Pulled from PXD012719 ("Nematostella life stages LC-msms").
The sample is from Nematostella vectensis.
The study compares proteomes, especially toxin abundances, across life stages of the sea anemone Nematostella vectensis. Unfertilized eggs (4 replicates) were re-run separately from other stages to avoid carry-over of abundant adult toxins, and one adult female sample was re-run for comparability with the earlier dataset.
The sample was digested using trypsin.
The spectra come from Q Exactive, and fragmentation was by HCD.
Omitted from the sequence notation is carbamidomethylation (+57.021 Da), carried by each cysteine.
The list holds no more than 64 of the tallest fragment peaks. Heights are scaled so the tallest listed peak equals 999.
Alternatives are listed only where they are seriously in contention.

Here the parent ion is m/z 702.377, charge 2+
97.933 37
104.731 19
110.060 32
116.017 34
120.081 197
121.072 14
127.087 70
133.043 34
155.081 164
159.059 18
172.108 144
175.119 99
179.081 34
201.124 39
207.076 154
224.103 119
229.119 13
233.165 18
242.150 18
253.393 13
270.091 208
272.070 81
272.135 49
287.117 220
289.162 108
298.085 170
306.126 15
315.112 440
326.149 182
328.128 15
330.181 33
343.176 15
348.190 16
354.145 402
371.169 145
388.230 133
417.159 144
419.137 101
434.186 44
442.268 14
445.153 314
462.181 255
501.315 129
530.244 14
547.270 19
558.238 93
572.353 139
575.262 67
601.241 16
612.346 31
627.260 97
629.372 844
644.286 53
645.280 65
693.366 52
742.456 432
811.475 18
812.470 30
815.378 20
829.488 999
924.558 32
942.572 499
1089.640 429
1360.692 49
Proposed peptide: (+26.02)-QCFLSLGALVNR - 90%
Monoisotopic mass: 1402.7391 Da
Backbone bonds with an ion: 11 of 11
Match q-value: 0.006
Species: Nematostella vectensis
Order not fixed by the main ion series: none
Assigned peaks:
97.933 37 ?
104.731 19 ?
110.060 32 ?
116.017 34 ?
120.081 197 F immonium
121.072 14 ?
127.087 70 a1
133.043 34 C(cam) immonium
155.081 164 b1
159.059 18 ?
172.108 144 ?
175.119 99 y1
179.081 34 ?
201.124 39 int(LS)
207.076 154 ?
224.103 119 ?
229.119 13 ?
233.165 18 ?
242.150 18 int(LGA)
253.393 13 ?
270.091 208 ?
272.070 81 ?
272.135 49 y2-NH3
287.117 220 a2
289.162 108 y2
298.085 170 b2-NH3
306.126 15 ?
315.112 440 b2
326.149 182 ?
328.128 15 ?
330.181 33 int(FLS-H2O)
343.176 15 ?
348.190 16 int(FLS)
354.145 402 ?
371.169 145 ?
388.230 133 y3
417.159 144 ?
419.137 101 ?
434.186 44 a3
442.268 14 ?
445.153 314 b3-NH3
462.181 255 b3
501.315 129 y4
530.244 14 ?
547.270 19 a4
558.238 93 b4-NH3
572.353 139 y5
575.262 67 b4
601.241 16 ?
612.346 31 y6-NH3
627.260 97 ?
629.372 844 y6
644.286 53 b5-H2O
645.280 65 ?
693.366 52 prec-H2O++
742.456 432 y7
811.475 18 y8-H2O
812.470 30 ?
815.378 20 b7-NH3
829.488 999 y8
924.558 32 y9-H2O
942.572 499 y9
1089.640 429 y10
1360.692 49 ?